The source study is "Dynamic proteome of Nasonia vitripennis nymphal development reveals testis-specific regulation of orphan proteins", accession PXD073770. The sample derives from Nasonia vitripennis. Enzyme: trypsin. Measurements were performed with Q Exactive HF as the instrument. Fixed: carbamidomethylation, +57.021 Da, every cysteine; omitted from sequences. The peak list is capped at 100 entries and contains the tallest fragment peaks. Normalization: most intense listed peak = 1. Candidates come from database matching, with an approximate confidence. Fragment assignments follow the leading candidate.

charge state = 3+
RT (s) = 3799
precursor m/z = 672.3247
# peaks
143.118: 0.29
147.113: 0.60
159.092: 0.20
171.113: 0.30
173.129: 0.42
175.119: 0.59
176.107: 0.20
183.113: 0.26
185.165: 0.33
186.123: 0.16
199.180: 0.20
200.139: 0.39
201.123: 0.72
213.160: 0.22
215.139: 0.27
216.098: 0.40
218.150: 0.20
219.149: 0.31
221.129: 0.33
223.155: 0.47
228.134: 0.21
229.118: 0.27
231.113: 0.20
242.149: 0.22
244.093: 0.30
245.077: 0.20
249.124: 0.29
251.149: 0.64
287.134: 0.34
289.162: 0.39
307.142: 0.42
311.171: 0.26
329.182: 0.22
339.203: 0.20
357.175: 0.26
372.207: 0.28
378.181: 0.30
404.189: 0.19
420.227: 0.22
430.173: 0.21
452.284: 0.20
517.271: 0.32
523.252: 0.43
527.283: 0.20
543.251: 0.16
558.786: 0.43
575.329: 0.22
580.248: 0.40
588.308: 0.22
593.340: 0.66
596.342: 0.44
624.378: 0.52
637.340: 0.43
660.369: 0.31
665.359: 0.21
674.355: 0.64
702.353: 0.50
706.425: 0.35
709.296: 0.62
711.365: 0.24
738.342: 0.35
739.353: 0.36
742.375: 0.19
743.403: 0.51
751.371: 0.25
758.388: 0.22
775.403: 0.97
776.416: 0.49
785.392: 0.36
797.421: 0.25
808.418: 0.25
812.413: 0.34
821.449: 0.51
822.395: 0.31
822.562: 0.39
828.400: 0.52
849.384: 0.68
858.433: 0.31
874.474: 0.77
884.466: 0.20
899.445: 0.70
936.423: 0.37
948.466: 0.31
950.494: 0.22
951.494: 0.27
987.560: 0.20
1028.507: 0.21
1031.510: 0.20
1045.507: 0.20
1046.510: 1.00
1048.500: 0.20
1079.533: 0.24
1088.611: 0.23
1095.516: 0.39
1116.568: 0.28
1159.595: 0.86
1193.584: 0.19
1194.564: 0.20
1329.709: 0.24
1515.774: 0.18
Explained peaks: 147.113 [y1 +K], 307.142 [y2 +C], 420.227 [y3 +L], 580.248 [y4 +C], 709.296 [y5 +E], 822.395 [y6 +L], 936.423 [y7 +N], 251.149 [b2 +HL], 593.340 [b5 +LTQ], 706.425 [b6 +I], 821.449 [b7 +D], 950.494 [b8 +E], 1079.533 [b9 +E], 1193.584 [b10 +N], 575.329 [b5-H2O], 223.155 [a2]
Proposed peptide: HLLTQIDEENLECLCK
Est. probability: 99%
Other candidates: none in contention
Formula: C84H139N23O30S2 | Calculated monoisotopic mass: 2013.9500 Da | Error: +1.1 ppm | Cleavages seen: 12 of 15 | Observed mass: 2013.952 Da | Order taken from the database: H1-L2, L3-Q5
Likely interfering peptide: GVVTLVTGGASGLGR [z=2] - 175.119 [y1], 674.355 [y8], 775.403 [y9], 874.474 [y10], 987.560 [y11]